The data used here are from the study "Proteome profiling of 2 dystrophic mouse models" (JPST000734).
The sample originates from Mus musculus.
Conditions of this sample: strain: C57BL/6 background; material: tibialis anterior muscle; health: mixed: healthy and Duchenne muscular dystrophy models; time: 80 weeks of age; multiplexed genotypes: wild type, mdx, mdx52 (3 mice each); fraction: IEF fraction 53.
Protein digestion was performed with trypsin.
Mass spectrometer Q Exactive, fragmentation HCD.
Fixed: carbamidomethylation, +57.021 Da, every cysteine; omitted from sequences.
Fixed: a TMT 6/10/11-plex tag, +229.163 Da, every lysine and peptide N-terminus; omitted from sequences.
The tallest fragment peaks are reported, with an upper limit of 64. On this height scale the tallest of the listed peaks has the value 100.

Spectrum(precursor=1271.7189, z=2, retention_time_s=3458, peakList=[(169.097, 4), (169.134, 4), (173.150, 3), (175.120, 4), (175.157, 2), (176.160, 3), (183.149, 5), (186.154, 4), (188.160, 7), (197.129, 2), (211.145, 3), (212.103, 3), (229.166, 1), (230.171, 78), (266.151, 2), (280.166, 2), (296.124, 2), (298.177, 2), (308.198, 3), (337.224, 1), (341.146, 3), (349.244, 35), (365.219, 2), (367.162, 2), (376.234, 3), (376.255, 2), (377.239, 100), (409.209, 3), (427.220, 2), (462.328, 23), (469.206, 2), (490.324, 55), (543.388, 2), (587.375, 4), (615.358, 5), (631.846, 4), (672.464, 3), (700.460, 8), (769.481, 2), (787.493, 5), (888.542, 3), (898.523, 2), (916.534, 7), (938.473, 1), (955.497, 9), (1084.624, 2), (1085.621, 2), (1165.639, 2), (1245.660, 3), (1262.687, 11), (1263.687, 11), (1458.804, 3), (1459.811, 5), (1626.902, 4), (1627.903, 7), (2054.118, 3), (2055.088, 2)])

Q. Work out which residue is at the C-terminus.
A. R, that is, arginine.

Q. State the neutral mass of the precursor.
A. Multiplying (m/z − 1.00728) by 2 gives a neutral mass of 2541.423 Da.

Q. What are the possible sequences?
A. FIPLSEPAPVPPIPNEQQLAR, almost certain, 99%

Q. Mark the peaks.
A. 169.097 (int(PA)); 169.134 (int(PV-CO)); 175.120 (y(1)); 183.149 (int(IP-CO)); 197.129 (int(PV)); 211.145 (int(IP)); 212.103 (int(PN)); 230.171 (intact tag); 266.151 (int(PAP)); 280.166 (int(PLS-H2O)); 298.177 (int(PLS)); 308.198 (int(PPI)); 341.146 (int(PNE)); 349.244 (a(1)); 365.219 (int(PAPV)); 377.239 (b(1)); 427.220 (int(PLSE)); 462.328 (a(2)); 469.206 (int(PNEQ)); 490.324 (b(2)); 587.375 (b(3)); 615.358 (y(5)); 631.846 (y(11)++); 672.464 (a(4)); 700.460 (b(4)); 769.481 (b(5)-H2O); 787.493 (b(5)); 888.542 (a(6)); 898.523 (b(6)-H2O); 916.534 (b(6)); 938.473 (y(8)-NH3); 955.497 (y(8)); 1084.624 (b(8)); 1085.621 (b(8) 13C); 1165.639 (y(10)); 1245.660 (y(11)-NH3); 1262.687 (y(11)); 1263.687 (y(11) 13C); 1458.804 (y(13)); 1459.811 (y(13) 13C); 1626.902 (y(15))

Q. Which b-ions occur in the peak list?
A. b1, b2, b3, b4, b5, b6 and b8.